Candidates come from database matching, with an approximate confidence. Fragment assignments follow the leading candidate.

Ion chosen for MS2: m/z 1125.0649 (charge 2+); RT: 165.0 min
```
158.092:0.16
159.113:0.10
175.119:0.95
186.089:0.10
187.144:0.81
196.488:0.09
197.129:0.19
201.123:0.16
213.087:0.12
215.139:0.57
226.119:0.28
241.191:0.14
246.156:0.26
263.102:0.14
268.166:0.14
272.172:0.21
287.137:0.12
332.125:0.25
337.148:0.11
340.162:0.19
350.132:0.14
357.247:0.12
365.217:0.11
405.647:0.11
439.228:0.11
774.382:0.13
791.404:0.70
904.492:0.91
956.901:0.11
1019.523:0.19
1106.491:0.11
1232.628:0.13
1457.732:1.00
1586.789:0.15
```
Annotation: 175.119 is y1, 791.404 is y7, 904.492 is y8, 1019.523 is y9, 1232.628 is y11, 1457.732 is y13, 1586.789 is y14, 215.139 is b2, 158.092 is y1-NH3, 197.129 is b2-H2O, 187.144 is a2, 226.119 is PQ internal, 263.102 is FD internal, 268.166 is PLG internal, 332.125 is FDS-H2O internal, 340.162 is PQN internal, 350.132 is FDS internal, 439.228 is PQNV internal
Best match: TLFDSVEPQNVDLPLGFSDR (confidence 90%)
Error: +6.3 ppm | Cleavages seen: 8 of 19 | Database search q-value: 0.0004 | Taxon: Chlamydomonas reinhardtii

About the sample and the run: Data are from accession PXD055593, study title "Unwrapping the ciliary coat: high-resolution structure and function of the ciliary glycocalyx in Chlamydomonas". The sample originates from Chlamydomonas reinhardtii. Conditions of this sample: strain: M32; genotype: wild type; material: isolated cilia. Digest: trypsin. Mass spectrometer: Q Exactive HF. Fragmentation method: HCD.